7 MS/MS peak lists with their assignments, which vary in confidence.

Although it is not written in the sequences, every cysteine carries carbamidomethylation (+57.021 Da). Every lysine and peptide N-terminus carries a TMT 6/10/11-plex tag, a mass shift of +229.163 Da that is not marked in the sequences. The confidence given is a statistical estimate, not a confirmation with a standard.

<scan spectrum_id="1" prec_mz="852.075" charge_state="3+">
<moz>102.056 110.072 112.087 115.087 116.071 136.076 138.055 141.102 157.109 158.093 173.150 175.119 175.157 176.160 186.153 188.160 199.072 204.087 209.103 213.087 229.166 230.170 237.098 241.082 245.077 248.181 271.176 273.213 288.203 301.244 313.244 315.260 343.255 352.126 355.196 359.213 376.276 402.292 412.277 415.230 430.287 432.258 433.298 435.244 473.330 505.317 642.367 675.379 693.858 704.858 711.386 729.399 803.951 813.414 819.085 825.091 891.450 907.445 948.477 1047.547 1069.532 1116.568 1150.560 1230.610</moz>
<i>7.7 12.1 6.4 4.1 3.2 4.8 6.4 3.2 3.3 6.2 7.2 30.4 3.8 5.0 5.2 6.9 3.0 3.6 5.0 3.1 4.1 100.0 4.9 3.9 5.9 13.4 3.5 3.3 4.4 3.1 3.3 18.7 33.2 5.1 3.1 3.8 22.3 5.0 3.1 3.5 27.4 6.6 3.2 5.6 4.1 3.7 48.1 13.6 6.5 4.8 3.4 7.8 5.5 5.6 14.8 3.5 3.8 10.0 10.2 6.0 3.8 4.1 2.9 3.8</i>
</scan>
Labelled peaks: whole tag 230.170 | b4 642.367 | b1 343.255 | y1 175.119 | b2 430.287 | a1 315.260 | parent-H3PO4³⁺ 819.085 | y7 675.379 | y10 948.477 | y19-H3PO4²⁺ 907.445 | b5 729.399 | imm. E 102.056 | y4 432.258 | y14-H3PO4²⁺ 693.858 | imm. R-NH3 112.087 | y1-NH3 158.093 | y11 1047.547 | a2 402.292 | b12-H3PO4²⁺ 704.858 | y2 288.203 | y12-H3PO4 1116.568 | y9 891.450 | y13-H3PO4 1230.610 | b9 1069.532 | y4-NH3 415.230 | y2-NH3 271.176 | b5-H2O 711.386 | y1-H2O 157.109 | b2-H2O 412.277 | internal-PD 213.087
Match: LSPDSPAGDRNS[Phospho]VGSEGSVGSIR at M+1 (confidence 99%)
Elemental formula: C98[13C]4H171N31[15N]O42P
Observed mass: 2553.203 Da (M+1 peak)
Stretches of unproven order: P3-D4, P6-D9, R10-S12, S15-E16, G17-V19, G20-S21

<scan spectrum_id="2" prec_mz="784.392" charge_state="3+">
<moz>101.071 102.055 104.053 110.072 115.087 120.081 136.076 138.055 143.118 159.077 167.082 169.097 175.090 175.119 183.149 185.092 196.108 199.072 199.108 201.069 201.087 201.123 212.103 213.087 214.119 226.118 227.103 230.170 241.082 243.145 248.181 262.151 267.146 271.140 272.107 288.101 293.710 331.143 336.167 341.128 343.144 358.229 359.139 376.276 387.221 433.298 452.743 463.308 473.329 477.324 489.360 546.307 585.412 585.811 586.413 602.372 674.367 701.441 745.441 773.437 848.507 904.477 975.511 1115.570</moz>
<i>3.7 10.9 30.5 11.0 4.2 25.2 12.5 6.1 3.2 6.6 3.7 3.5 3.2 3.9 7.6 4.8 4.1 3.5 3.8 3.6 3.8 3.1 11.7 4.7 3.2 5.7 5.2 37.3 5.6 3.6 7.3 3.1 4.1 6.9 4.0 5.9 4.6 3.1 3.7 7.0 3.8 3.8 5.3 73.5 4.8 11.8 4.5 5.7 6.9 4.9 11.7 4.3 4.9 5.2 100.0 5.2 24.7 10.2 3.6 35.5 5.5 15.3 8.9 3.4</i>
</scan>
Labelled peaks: none
Match: not identified
Observed mass: 2350.154 Da

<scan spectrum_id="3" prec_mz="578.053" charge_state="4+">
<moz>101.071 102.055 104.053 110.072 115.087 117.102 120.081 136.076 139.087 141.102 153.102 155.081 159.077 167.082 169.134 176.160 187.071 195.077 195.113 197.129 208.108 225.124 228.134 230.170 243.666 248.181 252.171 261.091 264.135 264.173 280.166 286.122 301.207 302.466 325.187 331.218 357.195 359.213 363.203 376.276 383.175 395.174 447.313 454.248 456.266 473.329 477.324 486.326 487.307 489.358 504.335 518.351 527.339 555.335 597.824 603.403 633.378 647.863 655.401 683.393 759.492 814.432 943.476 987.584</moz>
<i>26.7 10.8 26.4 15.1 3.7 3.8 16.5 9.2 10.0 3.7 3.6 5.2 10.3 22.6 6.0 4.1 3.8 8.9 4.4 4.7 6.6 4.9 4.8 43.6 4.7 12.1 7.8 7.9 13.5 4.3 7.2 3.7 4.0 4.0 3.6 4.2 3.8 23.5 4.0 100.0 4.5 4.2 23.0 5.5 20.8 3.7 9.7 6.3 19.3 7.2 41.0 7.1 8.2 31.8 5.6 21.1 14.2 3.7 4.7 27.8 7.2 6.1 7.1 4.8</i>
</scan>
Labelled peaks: y1 376.276 | whole tag 230.170 | y2 504.335 | b3 555.335 | b4 683.393 | imm. Q 101.071 | imm. M 104.053 | b1 359.213 | y3 603.403 | b2 456.266 | y2-NH3 487.307 | imm. E 102.055 | a3 527.339 | internal-ME 261.091 | y5 759.492 | b6 943.476 | y2-H2O 486.326 | b5 814.432 | internal-PV-CO 169.134 | internal-VQ 228.134 | y7 987.584 | a4 655.401 | internal-PV 197.129 | internal-PPMG 383.175 | internal-PP 195.113 | a1 331.218 | internal-PMG 286.122 | internal-PVQ 325.187
Match: EPVQMELS[Phospho]PPMGVVQK at M+2 (confidence 99%)
Elemental formula: C93[13C]8H170N21[15N]2O31PS2
Observed mass: 2308.183 Da (M+2 peak)
Stretches of unproven order: L7-P9, P10-M11, G12-V13

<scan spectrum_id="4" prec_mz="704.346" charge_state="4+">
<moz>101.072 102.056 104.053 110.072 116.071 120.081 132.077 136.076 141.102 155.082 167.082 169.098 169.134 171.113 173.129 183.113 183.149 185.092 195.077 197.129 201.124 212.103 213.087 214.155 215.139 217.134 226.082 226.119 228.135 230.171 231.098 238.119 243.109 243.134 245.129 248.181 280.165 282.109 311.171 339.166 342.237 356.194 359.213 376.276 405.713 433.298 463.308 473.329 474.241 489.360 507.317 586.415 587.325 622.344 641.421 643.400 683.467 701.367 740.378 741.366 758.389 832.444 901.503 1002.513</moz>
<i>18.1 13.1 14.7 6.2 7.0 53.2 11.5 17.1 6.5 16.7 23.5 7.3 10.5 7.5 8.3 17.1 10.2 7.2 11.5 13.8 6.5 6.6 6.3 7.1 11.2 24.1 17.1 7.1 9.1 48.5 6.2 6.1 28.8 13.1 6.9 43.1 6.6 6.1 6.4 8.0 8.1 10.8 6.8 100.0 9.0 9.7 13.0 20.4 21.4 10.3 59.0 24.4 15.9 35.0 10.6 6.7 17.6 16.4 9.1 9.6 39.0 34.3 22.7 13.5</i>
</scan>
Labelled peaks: y1 376.276 | y2 507.317 | imm. F 120.081 | whole tag 230.171 | b5 758.389 | y3 622.344 | y6-H3PO4 901.503 | b2 474.241 | imm. Q 101.072 | b4 701.367 | b3 587.325 | imm. M 104.053 | b7 1002.513 | imm. E 102.056 | internal-LNQ 356.194 | b5-NH3 741.366 | b5-H2O 740.378 | b1 359.213
Match: EDLNGPFLNQLETDPS[Phospho]LDMK (confidence 85%) / EDLNGPFLNQLET[Phospho]DPSLDMK (confidence 10%)
The doubt is over which residue is modified.
Elemental formula: C114[13C]8H195N26[15N]2O43PS
Observed mass: 2813.355 Da
Stretches of unproven order: P6-F7, L8-L17

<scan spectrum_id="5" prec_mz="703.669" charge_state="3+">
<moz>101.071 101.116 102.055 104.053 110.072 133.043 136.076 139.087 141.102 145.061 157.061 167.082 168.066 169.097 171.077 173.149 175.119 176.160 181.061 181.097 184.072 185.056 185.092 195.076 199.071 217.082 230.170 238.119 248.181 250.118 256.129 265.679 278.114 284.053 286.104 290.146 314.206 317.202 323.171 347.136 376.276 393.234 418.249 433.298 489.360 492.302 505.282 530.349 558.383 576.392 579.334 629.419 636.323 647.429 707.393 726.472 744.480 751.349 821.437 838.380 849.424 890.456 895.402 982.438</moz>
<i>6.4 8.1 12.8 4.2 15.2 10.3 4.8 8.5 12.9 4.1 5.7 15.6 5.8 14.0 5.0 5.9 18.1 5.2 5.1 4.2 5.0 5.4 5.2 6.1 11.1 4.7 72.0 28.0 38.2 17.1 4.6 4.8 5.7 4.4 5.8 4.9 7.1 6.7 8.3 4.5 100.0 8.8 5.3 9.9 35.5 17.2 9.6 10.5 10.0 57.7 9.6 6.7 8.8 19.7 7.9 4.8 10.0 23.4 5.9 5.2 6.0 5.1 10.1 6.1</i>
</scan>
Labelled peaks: y1 376.276 | whole tag 230.170 | y3 576.392 | y2 489.360 | internal-PAS-H2O 238.119 | b5 751.349 | y4 647.429 | imm. E 102.055 | b7 895.402 | y5 744.480 | y3-H2O 558.383 | b3 505.282 | b4 636.323 | y4-H2O 629.419 | b1 317.202 | b8 982.438 | b2 418.249 | b6 838.380 | y5-H2O 726.472 | internal-PAS 256.129 | imm. M 104.053
Match: STSMDSGSSES[Phospho]PASLK (confidence 75%) / STSMDSGSS[Phospho]ESPASLK (confidence 10%) / none of these (confidence 15%)
The doubt is over which residue is modified.
Observed mass: 2107.985 Da

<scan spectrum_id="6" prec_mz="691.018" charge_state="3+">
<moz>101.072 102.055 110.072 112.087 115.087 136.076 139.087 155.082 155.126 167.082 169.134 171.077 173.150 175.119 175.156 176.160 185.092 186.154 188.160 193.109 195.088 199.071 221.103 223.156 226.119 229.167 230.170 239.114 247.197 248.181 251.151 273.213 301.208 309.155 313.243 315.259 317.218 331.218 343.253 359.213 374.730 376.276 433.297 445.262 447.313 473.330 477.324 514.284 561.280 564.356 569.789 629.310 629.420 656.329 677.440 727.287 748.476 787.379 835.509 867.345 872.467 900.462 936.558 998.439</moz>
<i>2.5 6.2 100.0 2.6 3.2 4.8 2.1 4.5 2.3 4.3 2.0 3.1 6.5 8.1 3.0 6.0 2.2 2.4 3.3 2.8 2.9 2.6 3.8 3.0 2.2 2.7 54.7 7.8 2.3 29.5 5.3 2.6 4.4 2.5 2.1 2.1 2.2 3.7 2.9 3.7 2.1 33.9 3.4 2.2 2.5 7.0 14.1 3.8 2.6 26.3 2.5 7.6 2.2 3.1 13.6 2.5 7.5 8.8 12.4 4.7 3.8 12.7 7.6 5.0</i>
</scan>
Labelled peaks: imm. H 110.072 | whole tag 230.170 | y1 376.276 | y3 564.356 | y2 477.324 | y4 677.440 | b7-H3PO4 900.462 | y6 835.509 | b6-H3PO4 787.379 | internal-HT 239.114 | b4-H3PO4 629.310 | y7 936.558 | y5 748.476 | internal-LH 251.151 | b7 998.439 | b6-H2O 867.345 | b3-H3PO4 514.284 | internal-HT-H2O 221.103 | b1 331.218 | internal-LH-CO 223.156 | b4 727.287 | b9-H3PO4²⁺ 569.789 | b2 445.262
Match: TNS[Phospho]DSALHTSALSTK (confidence 95%)
Elemental formula: C78[13C]8H146N21[15N]2O33P
Observed mass: 2070.032 Da
Stretches of unproven order: S3-D4, S5-L7

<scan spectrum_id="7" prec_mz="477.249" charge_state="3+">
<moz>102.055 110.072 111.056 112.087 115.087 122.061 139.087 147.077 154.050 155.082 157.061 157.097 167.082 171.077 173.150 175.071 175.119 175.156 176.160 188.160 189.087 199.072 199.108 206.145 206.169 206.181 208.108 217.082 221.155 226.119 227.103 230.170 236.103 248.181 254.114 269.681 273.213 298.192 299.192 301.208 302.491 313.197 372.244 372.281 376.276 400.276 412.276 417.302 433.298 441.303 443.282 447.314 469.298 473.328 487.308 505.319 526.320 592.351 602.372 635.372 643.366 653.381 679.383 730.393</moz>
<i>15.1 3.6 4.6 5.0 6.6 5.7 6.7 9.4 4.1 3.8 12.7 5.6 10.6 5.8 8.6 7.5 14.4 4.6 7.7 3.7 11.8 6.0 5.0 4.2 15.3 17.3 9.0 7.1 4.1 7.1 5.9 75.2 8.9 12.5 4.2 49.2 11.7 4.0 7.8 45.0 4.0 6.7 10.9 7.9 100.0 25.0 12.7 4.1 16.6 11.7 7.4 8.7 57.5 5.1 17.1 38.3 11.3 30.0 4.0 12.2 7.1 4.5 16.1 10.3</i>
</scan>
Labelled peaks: y1 376.276 | whole tag 230.170 | b3-H3PO4 469.298 | b1 301.208 | y2 505.319 | y3 592.351 | b2 400.276 | y2-H2O 487.308 | y4 679.383 | imm. E 102.055 | a1 273.213 | a2 372.281 | b5-H3PO4 653.381
Match: AVS[Phospho]PSSSEK (confidence 90%) / AVSPS[Phospho]SSEK (confidence 10%)
The doubt is over which residue is modified.
Elemental formula: C52[13C]8H103N12[15N]2O23P
Observed mass: 1428.725 Da
Stretches of unproven order: S3-S5

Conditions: The sample comes from Homo sapiens. The study examines how estrogen signaling in breast cancer cells acts upstream and downstream of mTORC1 by comparing phosphoproteomes of cells treated with estrogen alone or with estrogen plus the mTOR inhibitor rapamycin. The samples were TMT-labelled and pooled, and each run holds all conditions mixed. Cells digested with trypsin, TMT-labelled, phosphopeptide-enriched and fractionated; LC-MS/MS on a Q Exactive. For these measurements the instrument was Q Exactive.